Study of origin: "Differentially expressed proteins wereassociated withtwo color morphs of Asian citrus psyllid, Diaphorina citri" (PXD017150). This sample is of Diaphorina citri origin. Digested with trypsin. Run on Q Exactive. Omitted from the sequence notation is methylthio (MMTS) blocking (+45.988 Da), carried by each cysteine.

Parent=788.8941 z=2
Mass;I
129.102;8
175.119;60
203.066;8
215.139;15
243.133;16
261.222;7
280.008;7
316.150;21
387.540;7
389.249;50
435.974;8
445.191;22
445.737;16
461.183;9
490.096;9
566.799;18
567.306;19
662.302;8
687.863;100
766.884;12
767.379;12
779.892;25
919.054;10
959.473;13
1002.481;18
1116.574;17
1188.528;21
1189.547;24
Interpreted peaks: y1 +R 175.119, y3 +TL 389.249, y7^2 445.737, y9^2 +IE 566.799, y11^2 +LE 687.863, b2 +SD 203.066, b3 +L 316.150, b4 +E 445.191, b10 1188.528, y8-NH3 1002.481, p-H2O^2 779.892, internal-TL 215.139, internal-LE 243.133, y9^2+i 567.306
Proposed peptide: SDLEIETERDTLR
Confidence: very high, 99%
Mods: none
Chemical formula: C64H109N19O27
Calculated mass: 1575.7740 Da
Mass error: -0.2 ppm
Share of listed intensity explained: 73%
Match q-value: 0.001
Protein match: Uncharacterized protein LOC103522857 (LOC103522857, A0A1S3DQC2)
Location: 59-71
Measured neutral mass: 1575.774 Da